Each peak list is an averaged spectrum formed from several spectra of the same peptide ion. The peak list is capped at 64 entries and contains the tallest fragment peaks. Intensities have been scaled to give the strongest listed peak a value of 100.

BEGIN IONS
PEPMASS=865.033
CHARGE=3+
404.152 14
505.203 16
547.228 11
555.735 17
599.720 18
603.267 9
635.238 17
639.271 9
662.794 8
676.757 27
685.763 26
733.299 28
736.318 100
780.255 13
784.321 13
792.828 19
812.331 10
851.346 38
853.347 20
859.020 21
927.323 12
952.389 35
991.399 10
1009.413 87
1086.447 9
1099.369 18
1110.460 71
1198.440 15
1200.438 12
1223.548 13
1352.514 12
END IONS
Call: SGMGATC(+57.02)DFN(+0.98)GVATLTGTDPSSGTC(+57.02)K, probability 99%
PTMs: carbamidomethylation on C7, deamidation on N10 and carbamidomethylation on C25 | Chemical formula: C103H165N29O43S3 | Intensity explained: 74% | Bonds covered: 14 of 25 | Residues the ladder does not order: S1-A5, C7-D8, N10-G11, S21-K26
Peak annotations: 404.152 is b5 | 505.203 is b6 | 547.228 is y11-NH3^2 | 555.735 is y11^2 | 603.267 is y12-H2O^2 | 639.271 is y6 | 662.794 is y13^2 | 736.318 is y7 | 780.255 is b8 | 851.346 is y8 | 859.020 is precursor-H2O^3 | 927.323 is b9 | 952.389 is y9 | 991.399 is y10-H2O | 1009.413 is y10 | 1086.447 is y21-H2O^2 | 1099.369 is b11 | 1110.460 is y11 | 1198.440 is b12 | 1223.548 is y12 | 1352.514 is b14-H2O

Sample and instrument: The analysed material came from Zea mays. The technique used to fragment the peptides was CID.